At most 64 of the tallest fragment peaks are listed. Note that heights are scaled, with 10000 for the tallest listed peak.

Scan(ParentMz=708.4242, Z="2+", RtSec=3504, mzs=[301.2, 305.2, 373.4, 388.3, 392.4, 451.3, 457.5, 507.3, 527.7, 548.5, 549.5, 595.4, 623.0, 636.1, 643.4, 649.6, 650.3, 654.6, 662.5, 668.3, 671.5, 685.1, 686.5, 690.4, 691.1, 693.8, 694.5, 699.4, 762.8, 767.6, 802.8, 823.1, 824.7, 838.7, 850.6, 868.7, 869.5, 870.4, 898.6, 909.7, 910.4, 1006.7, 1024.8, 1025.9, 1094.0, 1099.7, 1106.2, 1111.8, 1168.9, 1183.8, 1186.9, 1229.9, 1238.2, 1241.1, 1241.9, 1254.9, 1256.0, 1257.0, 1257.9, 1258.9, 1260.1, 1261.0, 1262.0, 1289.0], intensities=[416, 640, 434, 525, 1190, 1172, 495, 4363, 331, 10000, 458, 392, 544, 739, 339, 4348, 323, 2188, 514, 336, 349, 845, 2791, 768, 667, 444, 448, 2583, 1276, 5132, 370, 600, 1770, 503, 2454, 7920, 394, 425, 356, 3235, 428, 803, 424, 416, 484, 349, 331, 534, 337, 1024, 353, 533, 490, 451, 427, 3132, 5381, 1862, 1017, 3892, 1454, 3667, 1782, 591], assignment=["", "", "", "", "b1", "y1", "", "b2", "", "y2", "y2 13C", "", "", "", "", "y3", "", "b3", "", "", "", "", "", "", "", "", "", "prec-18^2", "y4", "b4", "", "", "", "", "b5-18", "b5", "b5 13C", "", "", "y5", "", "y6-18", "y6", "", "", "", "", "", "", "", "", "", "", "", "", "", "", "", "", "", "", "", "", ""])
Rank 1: [TMTpro]-SDFLTPK[TMTpro], confident, 99%
PTMs: a TMTpro tag on the N-terminus and a TMTpro tag on K7
Molecular formula: C53[13C]14H108N10[15N]4O18
Calculated monoisotopic mass: 1414.8317 Da
Mass error: +1.5 ppm
Intensity explained: 51%
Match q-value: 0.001
Stretches of unproven order: none

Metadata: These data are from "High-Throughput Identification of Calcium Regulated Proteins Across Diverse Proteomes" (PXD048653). Biological source: Homo sapiens. Proteome integral solubility alteration (PISA) thermal stability assays were used to find proteins whose thermostability changes with calcium, across human cell lysate, yeast lysate and mouse mitochondria. In these runs, HEK293T lysates treated with EGTA, calcium, magnesium or calcium plus magnesium were heated over a 42-62 °C gradient, and the soluble fractions were TMTpro-multiplexed and fractionated. Conditions of this sample: strain: HEK293T; material: cell lysate, soluble fraction after heating; treatment: thermal gradient 42-62 °C (PISA). The protease used was trypsin. Which instrument and fragmentation? Orbitrap Eclipse and CID. Expect fragment mass errors of up to 0.5 m/z.